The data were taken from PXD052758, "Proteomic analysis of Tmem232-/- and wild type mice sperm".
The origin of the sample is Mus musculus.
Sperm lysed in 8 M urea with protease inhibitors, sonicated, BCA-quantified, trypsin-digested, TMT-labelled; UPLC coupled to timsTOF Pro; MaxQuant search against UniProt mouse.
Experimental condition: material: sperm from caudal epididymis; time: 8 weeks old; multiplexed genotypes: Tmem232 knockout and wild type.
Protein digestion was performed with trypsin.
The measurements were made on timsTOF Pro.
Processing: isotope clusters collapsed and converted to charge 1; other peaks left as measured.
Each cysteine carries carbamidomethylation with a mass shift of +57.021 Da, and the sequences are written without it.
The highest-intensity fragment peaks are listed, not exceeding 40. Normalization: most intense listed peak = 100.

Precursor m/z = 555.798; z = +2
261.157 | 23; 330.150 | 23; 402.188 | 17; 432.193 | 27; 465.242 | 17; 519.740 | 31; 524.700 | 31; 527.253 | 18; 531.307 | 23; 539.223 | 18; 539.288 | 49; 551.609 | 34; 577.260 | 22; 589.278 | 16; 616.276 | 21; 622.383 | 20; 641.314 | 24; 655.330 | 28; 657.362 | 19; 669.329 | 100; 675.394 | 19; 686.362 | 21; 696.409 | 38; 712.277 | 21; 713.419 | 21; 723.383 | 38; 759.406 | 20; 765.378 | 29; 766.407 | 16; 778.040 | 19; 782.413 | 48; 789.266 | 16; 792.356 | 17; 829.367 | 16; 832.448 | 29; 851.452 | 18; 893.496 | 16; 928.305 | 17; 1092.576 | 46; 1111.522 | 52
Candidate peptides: {"QSLINFFNK": 0.90}
Mods: none | Calculated monoisotopic mass: 1109.5869 Da | Matched intensity: 25% | Backbone bonds with an ion: 3 of 8 | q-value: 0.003 | Observed mass: 1109.581 Da | Order not shown by the fragments: Q1-L3, N5-F7, N8-K9
Fragment matches: y2 at 261.157 | b5-17 at 539.288 | y5 at 669.329 | b6-17 at 686.362 | y6 at 782.413 | b7-18 at 832.448